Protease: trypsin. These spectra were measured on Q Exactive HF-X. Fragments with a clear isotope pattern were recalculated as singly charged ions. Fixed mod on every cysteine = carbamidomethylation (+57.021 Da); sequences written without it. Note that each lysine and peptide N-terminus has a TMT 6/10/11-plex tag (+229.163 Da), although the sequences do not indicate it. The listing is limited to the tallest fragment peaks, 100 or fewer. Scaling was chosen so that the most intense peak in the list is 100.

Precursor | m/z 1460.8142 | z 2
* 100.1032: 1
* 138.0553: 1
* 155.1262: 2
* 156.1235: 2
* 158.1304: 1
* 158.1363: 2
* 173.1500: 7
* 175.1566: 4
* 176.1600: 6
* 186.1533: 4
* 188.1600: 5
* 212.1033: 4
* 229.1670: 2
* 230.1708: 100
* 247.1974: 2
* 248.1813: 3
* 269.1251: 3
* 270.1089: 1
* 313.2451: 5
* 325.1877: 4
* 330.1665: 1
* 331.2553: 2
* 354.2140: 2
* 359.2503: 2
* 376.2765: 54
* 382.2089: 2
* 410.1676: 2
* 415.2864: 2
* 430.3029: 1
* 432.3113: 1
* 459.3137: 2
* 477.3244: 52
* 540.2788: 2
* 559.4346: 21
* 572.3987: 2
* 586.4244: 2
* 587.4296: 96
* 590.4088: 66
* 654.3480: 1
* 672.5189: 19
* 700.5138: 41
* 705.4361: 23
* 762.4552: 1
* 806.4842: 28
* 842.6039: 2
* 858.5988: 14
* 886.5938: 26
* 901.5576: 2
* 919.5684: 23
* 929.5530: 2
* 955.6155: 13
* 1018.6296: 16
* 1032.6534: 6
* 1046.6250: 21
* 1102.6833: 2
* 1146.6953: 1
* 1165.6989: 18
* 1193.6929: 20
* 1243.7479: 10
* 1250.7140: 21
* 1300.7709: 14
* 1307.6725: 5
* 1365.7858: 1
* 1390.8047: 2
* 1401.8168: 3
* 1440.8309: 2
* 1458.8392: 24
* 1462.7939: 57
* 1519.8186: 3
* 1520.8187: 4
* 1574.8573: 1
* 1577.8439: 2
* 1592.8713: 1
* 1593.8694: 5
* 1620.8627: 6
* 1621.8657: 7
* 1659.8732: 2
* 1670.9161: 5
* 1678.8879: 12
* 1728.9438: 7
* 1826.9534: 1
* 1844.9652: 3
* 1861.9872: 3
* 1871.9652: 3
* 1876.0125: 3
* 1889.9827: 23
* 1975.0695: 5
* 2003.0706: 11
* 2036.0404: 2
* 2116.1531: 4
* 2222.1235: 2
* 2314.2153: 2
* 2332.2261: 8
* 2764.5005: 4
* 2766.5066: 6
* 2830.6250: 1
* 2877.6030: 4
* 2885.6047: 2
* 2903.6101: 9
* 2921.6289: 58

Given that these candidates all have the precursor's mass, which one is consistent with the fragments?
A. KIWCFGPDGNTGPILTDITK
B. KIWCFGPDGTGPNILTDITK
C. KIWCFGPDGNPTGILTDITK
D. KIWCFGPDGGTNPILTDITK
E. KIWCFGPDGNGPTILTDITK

Option B: KIWCFGPDGTGPNILTDITK. Matched b and y ions by option: 18 for A, 22 for B, 18 for C, 19 for D and 18 for E.

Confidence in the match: 99%
Interpreted peaks:
212.1033: internal PN
230.1708: whole tag
269.1251: internal GPN
270.1089: internal GPD
325.1877: internal PNI
330.1665: internal LTD
359.2503: y1-NH3+
376.2765: y1+
382.2089: internal GPNI
459.3137: y2-H2O+
477.3244: y2+
559.4346: a1+
572.3987: y3-H2O+
587.4296: b1+
590.4088: y3+
654.3480: internal PNILTD
672.5189: a2+
700.5138: b2+
705.4361: y4+
806.4842: y5+
858.5988: a3+
886.5938: b3+
901.5576: y6-H2O+
919.5684: y6+
1018.6296: a4+
1032.6534: y7+
1046.6250: b4+
1146.6953: y8+
1165.6989: a5+
1193.6929: b5+
1243.7479: y9+
1250.7140: b6+
1300.7709: y10+
1401.8168: y11+
1440.8309: y12-H2O+
1458.8392: y12+
1462.7939: b8+
1519.8186: b9+
1520.8187: b9+ isotope
1592.8713: a10+
1620.8627: b10+
1621.8657: b10+ isotope
1659.8732: b11-H2O+
1670.9161: y14+
1871.9652: b13-NH3+
2314.2153: b17-NH3+